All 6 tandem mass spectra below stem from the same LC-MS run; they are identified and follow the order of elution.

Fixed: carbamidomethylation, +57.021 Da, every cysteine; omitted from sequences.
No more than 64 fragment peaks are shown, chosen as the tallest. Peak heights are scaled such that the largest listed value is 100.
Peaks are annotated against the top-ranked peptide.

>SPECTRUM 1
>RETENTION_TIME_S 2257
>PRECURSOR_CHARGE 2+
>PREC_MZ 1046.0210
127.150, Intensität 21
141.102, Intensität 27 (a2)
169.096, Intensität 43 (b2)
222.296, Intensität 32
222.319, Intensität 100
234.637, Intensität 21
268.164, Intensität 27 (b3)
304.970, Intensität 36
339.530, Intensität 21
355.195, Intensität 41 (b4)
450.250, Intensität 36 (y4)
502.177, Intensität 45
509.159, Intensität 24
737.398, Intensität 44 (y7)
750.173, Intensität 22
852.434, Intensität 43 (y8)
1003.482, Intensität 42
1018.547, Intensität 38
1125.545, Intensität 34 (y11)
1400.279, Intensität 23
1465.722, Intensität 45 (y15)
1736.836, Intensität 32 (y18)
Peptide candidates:
#1 APVSPSSPSGVSSVN[+0.9840]TSVTTTK [90%]
Theoretical neutral mass: 2090.0379 Da

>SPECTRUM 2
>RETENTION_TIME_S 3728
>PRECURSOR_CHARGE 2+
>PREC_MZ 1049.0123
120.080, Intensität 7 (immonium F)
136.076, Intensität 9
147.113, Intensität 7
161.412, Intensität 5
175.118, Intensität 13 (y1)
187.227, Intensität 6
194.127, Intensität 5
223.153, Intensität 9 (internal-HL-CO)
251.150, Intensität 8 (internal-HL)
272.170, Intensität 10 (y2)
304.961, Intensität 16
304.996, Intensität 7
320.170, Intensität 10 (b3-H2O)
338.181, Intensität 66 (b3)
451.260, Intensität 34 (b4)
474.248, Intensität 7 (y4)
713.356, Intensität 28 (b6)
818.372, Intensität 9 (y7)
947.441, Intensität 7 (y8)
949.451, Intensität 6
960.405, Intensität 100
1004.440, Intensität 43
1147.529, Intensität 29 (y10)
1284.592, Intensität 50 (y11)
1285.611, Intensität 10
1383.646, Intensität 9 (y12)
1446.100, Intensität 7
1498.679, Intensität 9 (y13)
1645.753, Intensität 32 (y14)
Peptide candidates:
#1 VTHLFDVHSLEQSEMAPR via the M+1 peak [99%]
Theoretical neutral mass: 2095.0157 Da

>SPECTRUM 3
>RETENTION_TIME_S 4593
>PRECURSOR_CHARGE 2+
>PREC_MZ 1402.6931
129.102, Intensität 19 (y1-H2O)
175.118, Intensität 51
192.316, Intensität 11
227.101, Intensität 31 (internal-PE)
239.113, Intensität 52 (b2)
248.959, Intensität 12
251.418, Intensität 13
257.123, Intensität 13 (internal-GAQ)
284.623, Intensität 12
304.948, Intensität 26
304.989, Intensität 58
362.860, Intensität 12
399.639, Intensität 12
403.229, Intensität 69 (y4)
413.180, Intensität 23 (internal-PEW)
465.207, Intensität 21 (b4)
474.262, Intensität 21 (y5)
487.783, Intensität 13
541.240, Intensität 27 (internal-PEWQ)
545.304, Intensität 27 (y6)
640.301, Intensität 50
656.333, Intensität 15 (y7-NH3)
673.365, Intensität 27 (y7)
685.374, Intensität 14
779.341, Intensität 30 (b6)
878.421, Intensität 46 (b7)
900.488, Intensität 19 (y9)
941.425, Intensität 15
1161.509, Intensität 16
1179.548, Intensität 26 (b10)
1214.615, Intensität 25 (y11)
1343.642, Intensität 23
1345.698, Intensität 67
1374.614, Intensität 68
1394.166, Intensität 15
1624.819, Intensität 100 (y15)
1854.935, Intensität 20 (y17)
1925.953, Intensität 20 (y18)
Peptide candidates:
#1 THPEWQVATEPIAEWQNIQAAGAQK via the M+1 peak [99%]
Theoretical neutral mass: 2802.3725 Da

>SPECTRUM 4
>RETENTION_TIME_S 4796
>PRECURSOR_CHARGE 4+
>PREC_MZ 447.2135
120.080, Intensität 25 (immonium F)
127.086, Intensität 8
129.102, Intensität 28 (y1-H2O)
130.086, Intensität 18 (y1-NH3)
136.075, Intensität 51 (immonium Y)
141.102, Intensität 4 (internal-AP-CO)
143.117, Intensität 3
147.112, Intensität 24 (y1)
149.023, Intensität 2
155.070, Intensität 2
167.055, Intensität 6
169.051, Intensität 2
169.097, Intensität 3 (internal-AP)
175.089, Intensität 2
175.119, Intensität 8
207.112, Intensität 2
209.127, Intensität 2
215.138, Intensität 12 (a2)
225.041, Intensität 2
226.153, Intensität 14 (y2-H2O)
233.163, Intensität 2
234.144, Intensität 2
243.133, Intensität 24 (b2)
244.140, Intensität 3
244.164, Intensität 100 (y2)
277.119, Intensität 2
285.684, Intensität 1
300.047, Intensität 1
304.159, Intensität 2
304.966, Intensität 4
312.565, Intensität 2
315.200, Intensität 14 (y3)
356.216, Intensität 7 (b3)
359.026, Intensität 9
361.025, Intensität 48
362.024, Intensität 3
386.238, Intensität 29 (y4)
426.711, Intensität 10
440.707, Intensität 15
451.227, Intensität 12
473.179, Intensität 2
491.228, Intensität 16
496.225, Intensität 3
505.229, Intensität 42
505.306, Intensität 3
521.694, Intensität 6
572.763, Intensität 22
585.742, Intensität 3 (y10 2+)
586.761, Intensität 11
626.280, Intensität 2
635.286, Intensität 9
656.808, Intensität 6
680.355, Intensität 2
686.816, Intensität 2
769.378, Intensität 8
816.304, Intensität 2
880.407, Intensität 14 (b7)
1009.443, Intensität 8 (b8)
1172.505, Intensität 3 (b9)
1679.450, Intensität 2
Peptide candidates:
#1 LELFLPEEYPMAAPK + a calcium ion in place of two protons (+37.947 Da) (site open) [90%]

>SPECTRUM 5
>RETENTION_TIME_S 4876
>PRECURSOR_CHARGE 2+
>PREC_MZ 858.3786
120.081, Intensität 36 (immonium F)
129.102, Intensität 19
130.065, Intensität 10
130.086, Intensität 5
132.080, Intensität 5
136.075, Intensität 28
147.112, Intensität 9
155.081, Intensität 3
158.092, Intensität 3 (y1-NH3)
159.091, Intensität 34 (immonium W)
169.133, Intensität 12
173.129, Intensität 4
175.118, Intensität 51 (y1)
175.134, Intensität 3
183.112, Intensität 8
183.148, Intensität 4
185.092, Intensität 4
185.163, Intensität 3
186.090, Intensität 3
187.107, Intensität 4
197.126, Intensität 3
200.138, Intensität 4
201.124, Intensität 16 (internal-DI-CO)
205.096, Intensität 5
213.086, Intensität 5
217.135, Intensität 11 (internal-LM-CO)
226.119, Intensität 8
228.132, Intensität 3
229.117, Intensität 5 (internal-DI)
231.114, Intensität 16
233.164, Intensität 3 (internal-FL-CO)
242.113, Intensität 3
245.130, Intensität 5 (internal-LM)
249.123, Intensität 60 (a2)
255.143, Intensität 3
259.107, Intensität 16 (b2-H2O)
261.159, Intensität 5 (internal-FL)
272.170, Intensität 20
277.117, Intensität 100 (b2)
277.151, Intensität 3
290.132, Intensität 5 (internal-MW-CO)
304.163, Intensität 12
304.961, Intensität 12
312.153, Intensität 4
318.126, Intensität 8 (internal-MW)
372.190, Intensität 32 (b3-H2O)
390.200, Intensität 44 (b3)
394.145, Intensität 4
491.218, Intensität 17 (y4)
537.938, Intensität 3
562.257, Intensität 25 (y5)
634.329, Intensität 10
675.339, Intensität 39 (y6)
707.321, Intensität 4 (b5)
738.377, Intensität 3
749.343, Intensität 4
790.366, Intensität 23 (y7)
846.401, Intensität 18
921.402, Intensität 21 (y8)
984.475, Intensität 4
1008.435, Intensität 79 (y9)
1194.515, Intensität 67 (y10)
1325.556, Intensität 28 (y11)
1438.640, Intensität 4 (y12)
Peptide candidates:
#1 EFLMWSMDIASNDR via the M+1 peak [99%]
Theoretical neutral mass: 1713.7491 Da

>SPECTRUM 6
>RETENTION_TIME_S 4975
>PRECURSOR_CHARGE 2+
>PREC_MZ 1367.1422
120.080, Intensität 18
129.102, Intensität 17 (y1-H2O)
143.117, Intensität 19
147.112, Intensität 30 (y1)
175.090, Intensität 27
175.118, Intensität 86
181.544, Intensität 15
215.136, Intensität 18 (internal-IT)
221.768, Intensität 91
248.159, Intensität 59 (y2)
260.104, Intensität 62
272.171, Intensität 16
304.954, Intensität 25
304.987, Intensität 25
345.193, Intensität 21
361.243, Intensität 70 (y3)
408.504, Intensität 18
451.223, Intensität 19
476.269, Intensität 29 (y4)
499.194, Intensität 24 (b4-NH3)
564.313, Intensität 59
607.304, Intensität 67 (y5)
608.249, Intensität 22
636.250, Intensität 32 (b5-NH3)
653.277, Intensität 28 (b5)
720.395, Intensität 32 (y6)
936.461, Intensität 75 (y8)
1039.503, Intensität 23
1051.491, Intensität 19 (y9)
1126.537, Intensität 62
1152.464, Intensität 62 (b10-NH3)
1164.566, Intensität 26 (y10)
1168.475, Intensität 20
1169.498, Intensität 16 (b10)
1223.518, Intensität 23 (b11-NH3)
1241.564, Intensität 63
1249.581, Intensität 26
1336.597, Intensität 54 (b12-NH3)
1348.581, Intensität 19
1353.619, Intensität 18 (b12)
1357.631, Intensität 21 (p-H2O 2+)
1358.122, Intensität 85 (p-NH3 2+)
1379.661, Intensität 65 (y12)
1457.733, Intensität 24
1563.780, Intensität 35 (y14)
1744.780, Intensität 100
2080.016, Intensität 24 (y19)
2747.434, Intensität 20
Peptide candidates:
#1 QYSHHSSVQDAISQLDSELMDITK via the M+1 peak [99%]
Theoretical neutral mass: 2731.2759 Da

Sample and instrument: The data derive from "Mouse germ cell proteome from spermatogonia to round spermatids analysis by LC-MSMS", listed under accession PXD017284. In terms of species, the sample is from Mus musculus. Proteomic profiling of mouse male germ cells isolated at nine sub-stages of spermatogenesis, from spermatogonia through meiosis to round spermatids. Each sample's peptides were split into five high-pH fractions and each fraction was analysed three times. Lysis in urea/thiourea/SDS buffer, DTT reduction, IAM alkylation, trypsin digestion; high-pH reversed-phase fractionation into five fractions; Ultimate 3000 nanoLC with Q Exactive HF data-dependent MS/MS. Proteins were proteolysed with trypsin. Tandem mass spectra were obtained on Q Exactive HF by means of HCD fragmentation.